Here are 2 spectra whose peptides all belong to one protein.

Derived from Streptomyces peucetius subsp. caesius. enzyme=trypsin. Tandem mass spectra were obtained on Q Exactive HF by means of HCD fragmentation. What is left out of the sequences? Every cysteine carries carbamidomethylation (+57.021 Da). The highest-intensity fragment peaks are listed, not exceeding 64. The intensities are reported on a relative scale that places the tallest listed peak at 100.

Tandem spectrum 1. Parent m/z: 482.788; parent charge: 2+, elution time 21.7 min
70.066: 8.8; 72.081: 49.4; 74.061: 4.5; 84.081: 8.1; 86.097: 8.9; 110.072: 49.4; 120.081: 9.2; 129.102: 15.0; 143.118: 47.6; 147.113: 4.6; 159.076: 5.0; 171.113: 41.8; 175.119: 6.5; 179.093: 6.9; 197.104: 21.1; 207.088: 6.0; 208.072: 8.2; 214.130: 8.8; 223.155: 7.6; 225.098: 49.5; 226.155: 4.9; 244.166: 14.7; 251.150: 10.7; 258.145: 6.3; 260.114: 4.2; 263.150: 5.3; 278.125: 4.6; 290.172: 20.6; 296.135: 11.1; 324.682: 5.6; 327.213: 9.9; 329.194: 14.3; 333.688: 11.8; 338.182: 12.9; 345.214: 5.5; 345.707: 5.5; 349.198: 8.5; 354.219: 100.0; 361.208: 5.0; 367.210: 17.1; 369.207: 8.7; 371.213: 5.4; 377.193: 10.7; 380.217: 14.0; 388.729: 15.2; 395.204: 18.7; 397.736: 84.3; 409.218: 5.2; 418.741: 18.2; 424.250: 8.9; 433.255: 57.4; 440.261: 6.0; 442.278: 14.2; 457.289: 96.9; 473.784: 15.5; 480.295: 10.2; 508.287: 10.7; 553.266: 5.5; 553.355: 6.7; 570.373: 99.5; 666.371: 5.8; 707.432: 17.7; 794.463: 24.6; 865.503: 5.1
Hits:
1) VASHLGRPK: 99%
Fragment ions: {"147.113": "y1+", "244.166": "y2+", "457.289": "y4+", "570.373": "y5+", "707.432": "y6+", "354.219": "y6++", "794.463": "y7+", "397.736": "y7++", "865.503": "y8+", "433.255": "y8++", "171.113": "b2+", "258.145": "b3+", "395.204": "b4+", "508.287": "b5+", "361.208": "b7++", "129.102": "y1-H2O+", "226.155": "y2-H2O+", "440.261": "y4-NH3+", "345.707": "y6-NH3++", "388.729": "y7-H2O++", "424.250": "y8-H2O++", "377.193": "b4-H2O+", "143.118": "a2+", "367.210": "a4+", "480.295": "a5+", "473.784": "precursor-H2O++", "159.076": "internal AS", "197.104": "internal SH-CO", "207.088": "internal SH-H2O", "214.130": "internal GR", "223.155": "internal HL-CO", "225.098": "internal SH", "251.150": "internal HL", "278.125": "internal ASH-H2O", "296.135": "internal ASH", "327.213": "internal LGR", "338.182": "internal SHL", "409.218": "internal ASHL", "70.066": "imm. P", "72.081": "imm. V", "84.081": "imm. K-NH3", "86.097": "imm. L/I", "110.072": "imm. H"}

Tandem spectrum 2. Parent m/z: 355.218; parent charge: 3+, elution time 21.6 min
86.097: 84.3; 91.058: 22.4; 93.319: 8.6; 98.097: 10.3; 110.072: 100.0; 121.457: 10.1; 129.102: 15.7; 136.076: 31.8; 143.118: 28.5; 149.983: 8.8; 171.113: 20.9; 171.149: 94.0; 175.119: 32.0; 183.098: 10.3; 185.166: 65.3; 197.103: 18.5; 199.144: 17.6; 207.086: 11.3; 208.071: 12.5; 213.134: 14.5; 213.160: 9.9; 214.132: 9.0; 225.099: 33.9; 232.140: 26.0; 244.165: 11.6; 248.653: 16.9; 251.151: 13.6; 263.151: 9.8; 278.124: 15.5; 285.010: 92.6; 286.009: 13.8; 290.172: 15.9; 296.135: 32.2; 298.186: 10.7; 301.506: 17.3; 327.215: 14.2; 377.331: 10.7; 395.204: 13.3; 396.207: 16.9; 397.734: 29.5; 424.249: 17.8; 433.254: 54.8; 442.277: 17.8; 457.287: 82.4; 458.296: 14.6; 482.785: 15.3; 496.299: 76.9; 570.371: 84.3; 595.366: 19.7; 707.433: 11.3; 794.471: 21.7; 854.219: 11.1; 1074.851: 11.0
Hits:
1) VVASHLGRPK: 99%
Fragment ions: {"244.165": "y2+", "457.287": "y4+", "570.371": "y5+", "707.433": "y6+", "794.471": "y7+", "397.734": "y7++", "433.254": "y8++", "482.785": "y9++", "199.144": "b2+", "129.102": "y1-H2O+", "424.249": "y8-H2O++", "171.149": "a2+", "143.118": "internal VA-CO", "171.113": "internal VA", "197.103": "internal SH-CO", "207.086": "internal SH-H2O", "225.099": "internal SH", "251.151": "internal HL", "278.124": "internal ASH-H2O", "296.135": "internal ASH", "327.215": "internal LGR", "395.204": "internal VASH", "86.097": "imm. L/I", "110.072": "imm. H"}

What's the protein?
Phosphoglycerate kinase (pgk, A0ABY6I3F0).

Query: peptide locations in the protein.
VVASHLGRPK (56-65), VASHLGRPK (57-65).

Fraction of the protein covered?
10 of 403 amino acid residues (2%).